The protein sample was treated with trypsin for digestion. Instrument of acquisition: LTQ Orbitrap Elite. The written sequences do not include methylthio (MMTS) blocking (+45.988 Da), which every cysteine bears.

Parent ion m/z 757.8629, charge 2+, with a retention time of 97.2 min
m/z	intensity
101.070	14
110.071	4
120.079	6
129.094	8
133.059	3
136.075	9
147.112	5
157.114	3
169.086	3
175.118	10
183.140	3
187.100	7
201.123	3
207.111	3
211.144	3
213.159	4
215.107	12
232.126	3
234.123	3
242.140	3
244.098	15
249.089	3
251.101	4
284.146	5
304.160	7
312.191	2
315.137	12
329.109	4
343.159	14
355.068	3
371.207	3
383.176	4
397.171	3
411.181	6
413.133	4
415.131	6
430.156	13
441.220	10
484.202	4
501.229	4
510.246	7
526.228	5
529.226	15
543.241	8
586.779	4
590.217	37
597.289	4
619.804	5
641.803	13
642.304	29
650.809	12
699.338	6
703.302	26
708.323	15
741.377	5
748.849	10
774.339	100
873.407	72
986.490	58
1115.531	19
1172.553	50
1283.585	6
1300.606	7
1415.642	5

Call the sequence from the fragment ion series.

Converting the precursor at m/z 757.8629 (2+) to neutral mass gives 1513.711 Da.

y ladder as read from the C-terminus, with water plus a proton (19.018) as the base:
y1 175.118: +156.100 = R
y2 304.160: +129.042 = E
y3 441.220: +137.060 = H
y4 590.217: +148.997 = C(+45.99)
y5 703.302: +113.085 = L/I
y6 774.339: +71.037 = A
y7 873.407: +99.068 = V
y8 986.490: +113.083 = L/I
y9 1115.531: +129.041 = E
y10 1172.553: +57.022 = G
y11 1300.606: +128.053 = Q
y12 1415.642: +115.036 = D
Delta (MH+ - last y): 99.08 = V

Beginning at a proton (1.007), read the b ions from the N-terminus:
b? 343.159: +342.152 = an unassigned stretch
b? 529.226: +186.067 = a gap that fits W, or A + D, or E + G (order open)
b? 642.304: +113.078 = L/I
b? 741.377: +99.073 = V

Peptide match VDQGELVAICHER; calc. mass 1513.702 Da. Caveat: nothing in these steps tells L from I.

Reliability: probable, 90%
Marked peaks:
101.070 imm. Q
110.071 imm. H
175.118 y(1)
213.159 internal LV
304.160 y(2)
343.159 b(3)
430.156 internal DQGE
441.220 y(3)
501.229 a(5)
529.226 b(5)
586.779 y(10) 2+
590.217 y(4)
641.803 y(11)-H2O 2+
642.304 b(6)
650.809 y(11) 2+
703.302 y(5)
708.323 y(12) 2+
741.377 b(7)
748.849 prec-H2O 2+
774.339 y(6)
873.407 y(7)
986.490 y(8)
1115.531 y(9)
1172.553 y(10)
1283.585 y(11)-NH3
1300.606 y(11)
1415.642 y(12)